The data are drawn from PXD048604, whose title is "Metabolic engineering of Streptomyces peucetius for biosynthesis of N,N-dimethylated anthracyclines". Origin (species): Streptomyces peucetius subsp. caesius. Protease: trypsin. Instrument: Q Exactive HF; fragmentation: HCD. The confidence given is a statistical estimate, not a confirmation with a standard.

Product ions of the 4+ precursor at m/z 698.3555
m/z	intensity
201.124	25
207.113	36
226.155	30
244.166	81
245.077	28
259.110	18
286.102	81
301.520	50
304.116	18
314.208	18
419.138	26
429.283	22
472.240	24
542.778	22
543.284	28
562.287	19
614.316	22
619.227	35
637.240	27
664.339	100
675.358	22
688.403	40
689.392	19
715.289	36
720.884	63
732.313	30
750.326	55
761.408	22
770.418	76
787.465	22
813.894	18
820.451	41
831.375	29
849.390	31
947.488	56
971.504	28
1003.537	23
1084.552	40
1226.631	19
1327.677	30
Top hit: QFC(+57.02)GGSLVSDTVVLTAAHC(+57.02)VTGTK(+57.02)PK [probable]
PTMs: carbamidomethylation on C3, carbamidomethylation on C19 and carbamidomethylation on K24 | Chemical formula: C119H196N34O39S2 | Calculated mass: 2789.3840 Da | Precursor mass error: +3.2 ppm | Measured neutral mass: 2789.393 Da | Order not shown by the fragments: Q1-S6, S9-V12, T21-T23, P25-K26
What each peak is: y2 (244.166); y3 (429.283); y6 (688.403); y7 (787.465); y8 (947.488); y9 (1084.552); y9++ (542.778); y11 (1226.631); y12 (1327.677); y12++ (664.339); y13++ (720.884); y14++ (770.418); y18++ (971.504); b6 (637.240); b7 (750.326); b8 (849.390); y2-H2O (226.155); y14-H2O++ (761.408); b2-NH3 (259.110); b3-NH3 (419.138); b6-H2O (619.227); b7-H2O (732.313); b8-H2O (831.375); int(SL) (201.124); int(SDT-H2O) (286.102); int(SDT) (304.116); int(VLT) (314.208); y9++ isotope (543.284)